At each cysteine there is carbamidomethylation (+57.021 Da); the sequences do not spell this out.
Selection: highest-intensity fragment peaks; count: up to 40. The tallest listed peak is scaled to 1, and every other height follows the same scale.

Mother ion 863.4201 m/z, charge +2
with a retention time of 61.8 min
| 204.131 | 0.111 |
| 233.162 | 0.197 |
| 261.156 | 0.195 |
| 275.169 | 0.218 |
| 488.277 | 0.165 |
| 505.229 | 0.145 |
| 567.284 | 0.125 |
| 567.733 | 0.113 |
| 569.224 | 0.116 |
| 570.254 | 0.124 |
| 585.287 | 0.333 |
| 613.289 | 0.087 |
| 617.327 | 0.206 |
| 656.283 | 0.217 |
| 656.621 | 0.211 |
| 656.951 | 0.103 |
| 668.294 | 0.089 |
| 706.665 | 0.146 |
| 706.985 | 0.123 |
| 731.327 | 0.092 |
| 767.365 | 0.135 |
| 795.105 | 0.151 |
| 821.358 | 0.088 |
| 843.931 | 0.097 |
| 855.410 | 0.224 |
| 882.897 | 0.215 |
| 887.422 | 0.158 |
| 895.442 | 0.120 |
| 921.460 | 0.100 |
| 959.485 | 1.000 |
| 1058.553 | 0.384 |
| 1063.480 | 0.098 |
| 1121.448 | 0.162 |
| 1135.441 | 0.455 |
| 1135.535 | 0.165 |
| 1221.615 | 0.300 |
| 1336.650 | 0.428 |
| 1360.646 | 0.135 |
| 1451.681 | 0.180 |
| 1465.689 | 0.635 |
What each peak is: 204.131: y2 | 275.169: y3 | 488.277: y5 | 617.327: y6 | 959.485: y9 | 1058.553: y10 | 1221.615: y11 | 1336.650: y12 | 1465.689: y13 | 261.156: b2 | 505.229: b4 | 668.294: b5 | 767.365: b6 | 1451.681: b12 | 233.162: a2
Best hit: IFEDYVENVENVAGK, 0.99
Error: -0.0 ppm | Matched intensity: 53% | Backbone bonds with an ion: 9 of 14 | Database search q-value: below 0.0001 | Protein: CBS domain protein (CPM_1137, A0A1N5UWN0) | Position in protein: 122-136 | Neutral mass: 1724.826 Da | Order not shown by the fragments: I1-F2, E7-V9, N11-V12, G14-K15

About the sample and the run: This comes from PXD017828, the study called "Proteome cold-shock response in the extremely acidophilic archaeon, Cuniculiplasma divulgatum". Material from Cuniculiplasma divulgatum was analysed. Cells bead-beaten in ammonium bicarbonate with protease inhibitors; RapiGest denaturation, DTT/iodoacetamide, overnight trypsin digestion; glycophosphorylase B standard spiked; nanoACQUITY UPLC with SYNAPT G2-Si label-free quantification. The protease used was trypsin.